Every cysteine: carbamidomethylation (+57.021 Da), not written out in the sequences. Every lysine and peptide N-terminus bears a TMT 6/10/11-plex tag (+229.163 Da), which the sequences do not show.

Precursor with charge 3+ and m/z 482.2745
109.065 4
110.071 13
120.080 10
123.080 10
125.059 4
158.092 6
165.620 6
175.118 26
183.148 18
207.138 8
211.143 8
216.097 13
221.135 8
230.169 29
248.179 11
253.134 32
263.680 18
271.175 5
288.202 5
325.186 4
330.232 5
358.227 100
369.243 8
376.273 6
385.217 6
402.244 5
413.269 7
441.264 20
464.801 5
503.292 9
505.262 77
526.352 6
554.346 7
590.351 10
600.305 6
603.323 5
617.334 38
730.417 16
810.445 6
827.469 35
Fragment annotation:
y1: 175.118
y2: 288.202
y3: 402.244
y4: 503.292
y5: 617.334
y6: 730.417
y7: 827.469
b1: 358.227
b2: 505.262
y1-NH3: 158.092
y2-NH3: 271.175
y3-NH3: 385.217
y5-NH3: 600.305
y7-NH3: 810.445
b2-CH4SO: 441.264
b3-CH4SO: 554.346
a1: 330.232
a3: 590.351
internal-LP-CO: 183.148
internal-LP: 211.143
internal-NT: 216.097
internal-PLN: 325.186
whole tag: 230.169
First choice: QM(+15.99)LPLNTNIR (confident, 99%)
Formula: C59[13C]4H110N17[15N]O18S; Theoretical neutral mass: 1443.8071 Da; Precursor error: -3.7 ppm; Bond coverage: 9 of 9; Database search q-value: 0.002; Source protein: Exportin-1 (Xpo1, Q6P5F9); Taxon: Mus musculus; Neutral mass: 1443.802 Da; Order not fixed by the main ion series: none

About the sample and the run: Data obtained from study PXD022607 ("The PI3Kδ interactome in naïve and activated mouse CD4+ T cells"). Organism(s): Mus musculus. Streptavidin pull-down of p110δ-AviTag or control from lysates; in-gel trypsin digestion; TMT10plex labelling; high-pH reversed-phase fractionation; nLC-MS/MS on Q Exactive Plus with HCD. Conditions of this sample: material: CD4+ T cell blasts; extract: streptavidin affinity purification; mixed: p110δ-AviTag vs control pull-down, unstimulated vs TCR-stimulated. The peptides result from digestion with trypsin. Acquisition: HCD on Q Exactive Plus.